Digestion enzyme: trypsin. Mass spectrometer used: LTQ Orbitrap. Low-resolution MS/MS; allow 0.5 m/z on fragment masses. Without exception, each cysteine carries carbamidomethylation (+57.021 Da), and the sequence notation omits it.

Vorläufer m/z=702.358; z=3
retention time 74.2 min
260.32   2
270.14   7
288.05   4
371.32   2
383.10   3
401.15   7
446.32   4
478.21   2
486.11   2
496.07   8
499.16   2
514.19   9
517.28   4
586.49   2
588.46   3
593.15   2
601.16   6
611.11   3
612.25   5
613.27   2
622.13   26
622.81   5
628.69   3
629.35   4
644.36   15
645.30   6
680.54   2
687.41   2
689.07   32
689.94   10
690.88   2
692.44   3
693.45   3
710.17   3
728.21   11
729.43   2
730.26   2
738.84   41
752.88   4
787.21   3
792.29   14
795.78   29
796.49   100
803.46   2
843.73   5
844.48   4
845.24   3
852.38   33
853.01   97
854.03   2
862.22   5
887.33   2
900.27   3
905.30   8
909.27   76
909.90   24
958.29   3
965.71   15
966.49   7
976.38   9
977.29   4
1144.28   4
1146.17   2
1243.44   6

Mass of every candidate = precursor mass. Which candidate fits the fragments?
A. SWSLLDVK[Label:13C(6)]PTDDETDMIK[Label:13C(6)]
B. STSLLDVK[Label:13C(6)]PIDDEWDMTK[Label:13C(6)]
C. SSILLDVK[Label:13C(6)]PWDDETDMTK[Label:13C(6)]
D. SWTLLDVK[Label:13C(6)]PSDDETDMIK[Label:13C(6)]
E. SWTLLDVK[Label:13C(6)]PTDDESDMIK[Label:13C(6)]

Option C, SSILLDVK[Label:13C(6)]PWDDETDMTK[Label:13C(6)]. Matches among the b and y ions: 4 for A, 5 for B, 21 for C, 5 for D and 7 for E.

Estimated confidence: 0.99
Peak annotations: 796.49 y13(2+), 853.01 y14(2+), 909.27 y15(2+), 738.84 y12(2+), 689.07 y11(2+), 622.13 y10(2+), 644.36 y16(3+), 965.71 y16(2+), 728.21 b7, 514.19 b5, 496.07 b5-H2O, 401.15 b4, 601.16 y5, 1243.44 y10, 288.05 b3, 752.88 b13(2+), 629.35 b6, 383.10 b4-H2O, 803.46 b14(2+)